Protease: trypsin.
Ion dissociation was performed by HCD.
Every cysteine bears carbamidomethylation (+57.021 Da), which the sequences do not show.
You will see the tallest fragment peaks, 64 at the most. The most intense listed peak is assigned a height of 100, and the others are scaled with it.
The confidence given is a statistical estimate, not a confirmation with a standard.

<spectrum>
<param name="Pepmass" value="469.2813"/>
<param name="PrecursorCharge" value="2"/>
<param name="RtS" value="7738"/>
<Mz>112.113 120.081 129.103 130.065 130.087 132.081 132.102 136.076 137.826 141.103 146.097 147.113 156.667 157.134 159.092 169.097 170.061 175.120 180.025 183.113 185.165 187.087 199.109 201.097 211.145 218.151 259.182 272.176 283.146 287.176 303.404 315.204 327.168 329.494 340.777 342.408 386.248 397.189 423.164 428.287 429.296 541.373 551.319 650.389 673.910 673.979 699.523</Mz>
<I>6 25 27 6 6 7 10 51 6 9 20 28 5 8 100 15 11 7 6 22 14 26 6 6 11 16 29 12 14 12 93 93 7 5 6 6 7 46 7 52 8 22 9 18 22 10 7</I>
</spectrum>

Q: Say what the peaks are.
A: 129.10 is y1-H2O, 130.09 is y1-NH3, 141.10 is internal PA-CO, 147.11 is y1, 159.09 is imm(W), 169.10 is internal PA, 183.11 is a2, 211.15 is internal LP, 218.15 is y2, 315.20 is y3, 397.19 is b3, 428.29 is y4, 541.37 is y5

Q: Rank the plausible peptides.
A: [-17.0265]-QVWLLPAK (almost certain, 99%)